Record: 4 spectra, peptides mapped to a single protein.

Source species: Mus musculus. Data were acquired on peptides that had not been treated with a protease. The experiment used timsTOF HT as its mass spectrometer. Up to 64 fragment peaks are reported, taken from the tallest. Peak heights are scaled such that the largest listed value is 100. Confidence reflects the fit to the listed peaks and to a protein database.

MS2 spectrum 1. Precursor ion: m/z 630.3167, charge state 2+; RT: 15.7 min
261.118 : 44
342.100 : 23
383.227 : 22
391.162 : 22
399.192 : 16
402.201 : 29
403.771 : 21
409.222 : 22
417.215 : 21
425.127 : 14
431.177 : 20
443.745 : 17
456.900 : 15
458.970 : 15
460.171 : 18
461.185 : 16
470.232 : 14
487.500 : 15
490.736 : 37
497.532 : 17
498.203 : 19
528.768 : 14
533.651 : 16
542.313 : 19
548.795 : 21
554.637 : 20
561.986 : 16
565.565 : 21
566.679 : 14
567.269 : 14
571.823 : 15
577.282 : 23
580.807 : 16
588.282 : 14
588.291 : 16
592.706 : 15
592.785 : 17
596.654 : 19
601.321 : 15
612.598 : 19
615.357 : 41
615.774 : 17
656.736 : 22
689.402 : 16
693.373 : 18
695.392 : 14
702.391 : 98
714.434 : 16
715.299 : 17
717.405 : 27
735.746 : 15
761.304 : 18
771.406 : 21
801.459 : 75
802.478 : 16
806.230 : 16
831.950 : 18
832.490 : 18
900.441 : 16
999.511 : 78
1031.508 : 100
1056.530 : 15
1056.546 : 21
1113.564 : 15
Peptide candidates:
1) VEDDVSRVVGGQ [0.99]
Peak labels: 261.12 -> y(3)+; 615.36 -> y(6)+; 702.39 -> y(7)+; 801.46 -> y(8)+; 1031.51 -> y(10)+; 900.44 -> b(8)+; 999.51 -> b(9)+; 1056.53 -> b(10)+; 528.77 -> b(10)++; 1113.56 -> b(11)+

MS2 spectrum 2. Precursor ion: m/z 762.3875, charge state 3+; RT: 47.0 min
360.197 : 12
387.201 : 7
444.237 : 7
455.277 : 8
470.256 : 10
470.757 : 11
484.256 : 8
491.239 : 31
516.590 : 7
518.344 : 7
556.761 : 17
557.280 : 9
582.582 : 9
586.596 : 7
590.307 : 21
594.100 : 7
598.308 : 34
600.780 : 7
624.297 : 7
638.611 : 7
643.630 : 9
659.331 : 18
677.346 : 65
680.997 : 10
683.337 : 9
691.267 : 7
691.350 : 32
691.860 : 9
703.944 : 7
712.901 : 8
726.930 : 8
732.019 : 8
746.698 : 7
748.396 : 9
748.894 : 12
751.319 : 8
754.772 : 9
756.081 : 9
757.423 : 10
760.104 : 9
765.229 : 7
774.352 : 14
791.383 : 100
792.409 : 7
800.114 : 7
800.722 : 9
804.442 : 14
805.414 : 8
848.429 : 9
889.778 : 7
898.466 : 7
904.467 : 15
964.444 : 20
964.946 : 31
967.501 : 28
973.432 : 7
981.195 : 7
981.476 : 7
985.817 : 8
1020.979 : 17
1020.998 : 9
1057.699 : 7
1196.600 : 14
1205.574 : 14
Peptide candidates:
1) VFTRVSNYIDWINSVMARN [0.99]
Peak labels: 360.20 -> y(3)+; 491.24 -> y(4)+; 590.31 -> y(5)+; 677.35 -> y(6)+; 791.38 -> y(7)+; 904.47 -> y(8)+; 1205.57 -> y(10)+; 804.44 -> b(7)+; 967.50 -> b(8)+; 484.26 -> b(8)++; 598.31 -> b(10)++; 691.35 -> b(11)++; 848.43 -> b(14)++; 659.33 -> y(6)-H2O+; 774.35 -> y(7)-NH3+

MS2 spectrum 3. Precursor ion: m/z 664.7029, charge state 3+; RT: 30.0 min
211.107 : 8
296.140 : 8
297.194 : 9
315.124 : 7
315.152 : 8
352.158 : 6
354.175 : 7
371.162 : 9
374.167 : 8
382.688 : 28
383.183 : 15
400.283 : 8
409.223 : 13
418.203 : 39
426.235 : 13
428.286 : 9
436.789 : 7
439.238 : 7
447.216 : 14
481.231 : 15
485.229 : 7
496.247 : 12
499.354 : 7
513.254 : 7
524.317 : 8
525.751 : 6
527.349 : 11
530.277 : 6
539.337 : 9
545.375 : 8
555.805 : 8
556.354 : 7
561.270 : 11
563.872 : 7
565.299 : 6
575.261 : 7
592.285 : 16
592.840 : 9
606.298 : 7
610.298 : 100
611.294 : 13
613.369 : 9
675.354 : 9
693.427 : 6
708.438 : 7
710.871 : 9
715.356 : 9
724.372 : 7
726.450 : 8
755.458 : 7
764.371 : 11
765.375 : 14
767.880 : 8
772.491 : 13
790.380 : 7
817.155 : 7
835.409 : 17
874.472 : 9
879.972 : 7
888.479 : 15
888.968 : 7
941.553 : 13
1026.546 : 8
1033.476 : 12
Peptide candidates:
1) AHSLSNPGAGSAAVQVSKLVV [0.99]
Peak labels: 545.38 -> y(5)+; 772.49 -> y(7)+; 296.14 -> b(3)+; 409.22 -> b(4)+; 496.25 -> b(5)+; 610.30 -> b(6)+; 354.18 -> b(7)++; 764.37 -> b(8)+; 382.69 -> b(8)++; 835.41 -> b(9)+; 418.20 -> b(9)++; 525.75 -> b(12)++; 561.27 -> b(13)++; 724.37 -> b(16)++; 767.88 -> b(17)++; 888.48 -> b(19)++; 527.35 -> y(5)-H2O+; 755.46 -> y(7)-NH3+; 592.29 -> b(6)-H2O+; 374.17 -> b(8)-NH3++; 481.23 -> b(11)-H2O++; 1033.48 -> b(12)-NH3+; 715.36 -> b(16)-H2O++; 879.97 -> b(19)-NH3++; 428.29 -> internal VSKL

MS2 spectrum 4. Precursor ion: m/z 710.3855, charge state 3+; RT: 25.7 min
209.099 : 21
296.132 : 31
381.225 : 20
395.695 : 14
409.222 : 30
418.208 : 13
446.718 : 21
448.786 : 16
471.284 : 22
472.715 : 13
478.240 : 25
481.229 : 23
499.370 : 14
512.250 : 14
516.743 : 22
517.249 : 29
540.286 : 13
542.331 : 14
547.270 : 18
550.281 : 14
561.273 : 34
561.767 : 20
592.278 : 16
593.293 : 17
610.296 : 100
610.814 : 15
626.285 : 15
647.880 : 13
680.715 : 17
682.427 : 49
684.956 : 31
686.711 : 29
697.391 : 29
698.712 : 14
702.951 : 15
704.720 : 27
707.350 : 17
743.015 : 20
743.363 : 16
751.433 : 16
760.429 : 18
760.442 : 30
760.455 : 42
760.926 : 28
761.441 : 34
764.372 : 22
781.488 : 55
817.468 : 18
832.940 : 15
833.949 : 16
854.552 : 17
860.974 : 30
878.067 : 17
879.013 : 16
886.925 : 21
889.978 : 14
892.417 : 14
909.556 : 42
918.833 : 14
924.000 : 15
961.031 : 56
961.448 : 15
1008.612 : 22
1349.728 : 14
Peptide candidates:
1) AHSLSNPGAGSAAVQVSKLVVH [0.99]
Peak labels: 682.43 -> y(6)+; 781.49 -> y(7)+; 909.56 -> y(8)+; 1008.61 -> y(9)+; 647.88 -> y(13)++; 760.43 -> y(16)++; 817.47 -> y(17)++; 860.97 -> y(18)++; 961.03 -> y(20)++; 686.71 -> y(21)+++; 296.13 -> b(3)+; 409.22 -> b(4)+; 610.30 -> b(6)+; 707.35 -> b(7)+; 764.37 -> b(8)+; 418.21 -> b(9)++; 892.42 -> b(10)+; 446.72 -> b(10)++; 561.27 -> b(13)++; 610.81 -> b(14)++; 751.43 -> y(16)-H2O++; 478.24 -> b(5)-H2O+; 592.28 -> b(6)-H2O+; 961.45 -> b(11)-H2O+; 481.23 -> b(11)-H2O++; 516.74 -> b(12)-H2O++; 381.23 -> a(4)+; 704.72 -> precursor-NH3+++; 760.93 -> y(16)++ 13C

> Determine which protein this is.
Chymotrypsin-like elastase family member 2A (Cela2a, P05208).

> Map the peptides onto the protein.
VEDDVSRVVGGQ (24-35), AHSLSNPGAGSAAVQVSKLVV (89-109), AHSLSNPGAGSAAVQVSKLVVH (89-110), VFTRVSNYIDWINSVMARN (253-271).

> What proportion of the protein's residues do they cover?
Sequence coverage is 20% (53 of 271 residues).